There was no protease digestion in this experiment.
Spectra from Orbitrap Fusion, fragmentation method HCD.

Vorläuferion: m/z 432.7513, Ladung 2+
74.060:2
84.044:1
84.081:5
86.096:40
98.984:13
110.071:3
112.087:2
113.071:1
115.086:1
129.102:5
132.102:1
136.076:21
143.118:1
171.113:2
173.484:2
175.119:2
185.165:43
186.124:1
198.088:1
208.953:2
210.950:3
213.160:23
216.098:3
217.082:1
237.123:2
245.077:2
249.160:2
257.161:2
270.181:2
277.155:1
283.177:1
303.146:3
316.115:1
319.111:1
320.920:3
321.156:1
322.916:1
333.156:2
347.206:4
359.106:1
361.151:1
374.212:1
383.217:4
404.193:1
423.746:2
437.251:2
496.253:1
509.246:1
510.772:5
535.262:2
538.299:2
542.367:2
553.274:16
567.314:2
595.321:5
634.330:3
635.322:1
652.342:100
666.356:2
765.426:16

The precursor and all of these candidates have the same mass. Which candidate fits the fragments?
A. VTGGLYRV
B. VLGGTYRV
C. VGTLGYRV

B.

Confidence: 0.99
Fragment matches: 652.342 y6, 185.165 a2, 86.096 Imm-L/I, 213.160 b2, 136.076 Imm-Y, 765.426 y7, 595.321 y5, 383.217 y7++, 634.330 y6-H2O, 216.098 GGT internal, 423.746 prec-H2O++, 257.161 y2-NH3, 437.251 y3, 171.113 LG internal, 74.060 Imm-T, 112.087 Imm-R-NH3, 270.181 b3, 538.299 y4, 143.118 LG-CO internal, 198.088 GGT-H2O internal, 374.212 b7++